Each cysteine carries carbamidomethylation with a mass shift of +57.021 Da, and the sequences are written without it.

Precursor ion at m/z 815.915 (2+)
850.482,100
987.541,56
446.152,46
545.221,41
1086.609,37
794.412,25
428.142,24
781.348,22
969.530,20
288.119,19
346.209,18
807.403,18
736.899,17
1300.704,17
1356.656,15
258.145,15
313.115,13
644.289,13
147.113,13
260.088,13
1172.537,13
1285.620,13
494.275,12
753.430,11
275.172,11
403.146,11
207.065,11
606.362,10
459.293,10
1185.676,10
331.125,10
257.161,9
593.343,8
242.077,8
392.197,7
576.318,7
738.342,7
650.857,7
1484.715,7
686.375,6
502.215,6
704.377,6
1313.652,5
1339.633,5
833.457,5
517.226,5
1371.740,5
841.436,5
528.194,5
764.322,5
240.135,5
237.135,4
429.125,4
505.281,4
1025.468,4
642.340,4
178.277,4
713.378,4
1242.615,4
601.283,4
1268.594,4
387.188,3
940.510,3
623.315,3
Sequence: [Carbamyl]-DTADVVHPFFLAQK
P(correct): 55%
Alternative assignments: none
Explained peaks: 147.113 is y1; 237.135 is int(VH); 242.077 is b2-H2O; 257.161 is y2-H2O; 258.145 is y2-NH3; 260.088 is b2; 275.172 is y2; 288.119 is int(TAD); 313.115 is b3-H2O; 331.125 is b3; 346.209 is y3; 387.188 is int(TADV); 392.197 is int(PFF); 428.142 is b4-H2O; 446.152 is b4; 459.293 is y4; 494.275 is y8(2+); 505.281 is int(PFFL); 517.226 is a5; 545.221 is b5; 576.318 is int(PFFLA); 593.343 is y10(2+); 606.362 is y5; 642.340 is y11-NH3(2+); 644.289 is b6; 650.857 is y11(2+); 686.375 is y12(2+); 704.377 is int(PFFLAQ); 736.899 is y13(2+); 753.430 is y6; 781.348 is b7; 807.403 is parent-NH3(2+); 833.457 is y7-NH3; 850.482 is y7; 987.541 is y8; 1025.468 is b9; 1086.609 is y9; 1172.537 is b10; 1185.676 is y10; 1285.620 is b11; 1300.704 is y11; 1356.656 is b12; 1371.740 is y12; 1484.715 is b13

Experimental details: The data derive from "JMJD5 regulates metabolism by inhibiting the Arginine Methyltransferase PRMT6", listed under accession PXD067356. The study covers Homo sapiens and Mus musculus. Experimental condition: genotype: JMJD5 catalytically dead mutant. enzyme=trypsin. Which instrument and fragmentation? Orbitrap Fusion Lumos and HCD.